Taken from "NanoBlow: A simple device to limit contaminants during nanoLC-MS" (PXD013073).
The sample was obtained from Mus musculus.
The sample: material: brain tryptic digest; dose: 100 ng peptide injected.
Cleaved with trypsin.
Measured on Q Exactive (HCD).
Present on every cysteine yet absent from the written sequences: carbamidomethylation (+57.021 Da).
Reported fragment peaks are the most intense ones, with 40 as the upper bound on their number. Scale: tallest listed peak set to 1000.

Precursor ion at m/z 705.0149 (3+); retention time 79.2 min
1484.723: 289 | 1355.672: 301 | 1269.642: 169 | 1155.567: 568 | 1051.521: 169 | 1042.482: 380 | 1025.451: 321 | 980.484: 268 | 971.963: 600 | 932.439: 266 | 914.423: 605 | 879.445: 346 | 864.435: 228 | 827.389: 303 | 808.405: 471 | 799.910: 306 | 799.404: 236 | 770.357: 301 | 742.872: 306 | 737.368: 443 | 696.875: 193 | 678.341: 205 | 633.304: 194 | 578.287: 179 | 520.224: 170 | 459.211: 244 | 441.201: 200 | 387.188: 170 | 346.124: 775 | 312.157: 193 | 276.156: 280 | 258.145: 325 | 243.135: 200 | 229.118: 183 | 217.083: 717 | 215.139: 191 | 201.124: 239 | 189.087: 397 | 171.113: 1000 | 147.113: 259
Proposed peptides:
- AVSEEIESILQSGHLDEEK, 99%
Modified residues: none; Chemical formula: C89H145N23O36; Theoretical neutral mass: 2112.0223 Da; Precursor mass error: +0.3 ppm; Bond coverage: 14 of 18; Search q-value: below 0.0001; Source protein: Secernin-3 (Scrn3, Q3TMH2)
Peak assignments: 171.11 [b2]; 346.12 [int SEE]; 217.08 [int SE]; 914.42 [y8]; 971.96 [y17²⁺]; 1155.57 [y10]; 189.09 [int SE-CO]; 1042.48 [y9]; 258.15 [b3]; 1025.45 [y9-NH3]; 799.91 [y14²⁺ isotope]; 742.87 [y13²⁺]; 827.39 [y7]; 1355.67 [y12]; 1484.72 [y13]; 276.16 [y2]; 147.11 [y1]; 459.21 [int SEEI]; 201.12 [int SI]; 799.40 [y14²⁺]; 678.34 [y12²⁺]; 243.14 [int EI]; 633.30 [y5]; 215.14 [int EI-CO]; 229.12 [int LD]; 578.29 [y10²⁺]; 387.19 [b4]; 520.22 [y4]